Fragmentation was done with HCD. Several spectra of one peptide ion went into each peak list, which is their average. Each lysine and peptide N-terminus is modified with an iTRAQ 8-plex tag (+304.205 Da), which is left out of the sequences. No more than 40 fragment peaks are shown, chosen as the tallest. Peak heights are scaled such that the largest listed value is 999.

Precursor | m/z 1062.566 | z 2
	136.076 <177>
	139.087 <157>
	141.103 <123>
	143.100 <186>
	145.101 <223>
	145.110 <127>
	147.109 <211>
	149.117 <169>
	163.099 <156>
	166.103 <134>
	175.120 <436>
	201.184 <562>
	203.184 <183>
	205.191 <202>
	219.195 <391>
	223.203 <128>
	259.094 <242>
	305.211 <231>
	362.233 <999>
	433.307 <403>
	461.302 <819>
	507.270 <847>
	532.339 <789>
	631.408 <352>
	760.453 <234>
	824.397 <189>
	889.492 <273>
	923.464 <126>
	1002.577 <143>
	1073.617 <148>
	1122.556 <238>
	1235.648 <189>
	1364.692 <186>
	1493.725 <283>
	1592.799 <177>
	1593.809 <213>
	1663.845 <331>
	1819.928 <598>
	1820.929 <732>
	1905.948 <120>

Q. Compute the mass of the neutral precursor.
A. The value is 2123.117 Da, the product of (m/z − 1.00728) and 2.

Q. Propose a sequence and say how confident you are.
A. GVAVEELAQVTTDNFAR (99%)

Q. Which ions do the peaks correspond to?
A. y1 (175.120), int(EE) (259.094), cleaved tag (305.211), b1 (362.233), a2 (433.307), b2 (461.302), y4 (507.270), b3 (532.339), b4 (631.408), b5 (760.453), y7 (824.397), b6 (889.492), y8 (923.464), b7 (1002.577), b8 (1073.617), y10 (1122.556), y11 (1235.648), y12 (1364.692), y13 (1493.725), y14 (1592.799), y14 M+1 (1593.809), y15 (1663.845)

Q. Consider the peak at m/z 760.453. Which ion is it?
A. The ion b5 gives the peak at m/z 760.453; it corresponds to the first 5 residues (GVAVE), charge 1+.